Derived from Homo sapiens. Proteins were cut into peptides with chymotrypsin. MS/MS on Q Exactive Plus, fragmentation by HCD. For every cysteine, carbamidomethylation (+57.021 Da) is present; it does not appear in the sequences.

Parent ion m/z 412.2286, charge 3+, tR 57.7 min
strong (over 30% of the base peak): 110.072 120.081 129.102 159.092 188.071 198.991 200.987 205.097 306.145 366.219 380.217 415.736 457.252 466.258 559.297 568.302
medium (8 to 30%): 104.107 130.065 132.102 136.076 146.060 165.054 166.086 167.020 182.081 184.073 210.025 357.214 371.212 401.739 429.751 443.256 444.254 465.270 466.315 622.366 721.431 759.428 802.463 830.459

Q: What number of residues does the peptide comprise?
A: Its length is 11 residues.

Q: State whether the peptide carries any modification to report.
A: No reportable modification.

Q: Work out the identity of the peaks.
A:
- 110.07: immonium H
- 568.30: y10^2
- 205.10: y1
- 559.30: y10-H2O^2
- 159.09: immonium W
- 306.15: y2
- 429.75: b8^2
- 622.37: PRLPAS internal
- 465.27: b9^2
- 721.43: b7
- 466.32: b4

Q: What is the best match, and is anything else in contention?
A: VPRLPASHATW 0.99

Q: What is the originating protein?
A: Xaa-Pro dipeptidase (PEPD, P12955), residues 97 to 107.

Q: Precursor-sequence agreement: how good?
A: Error +1.7 ppm vs. calculated m/z 412.2279.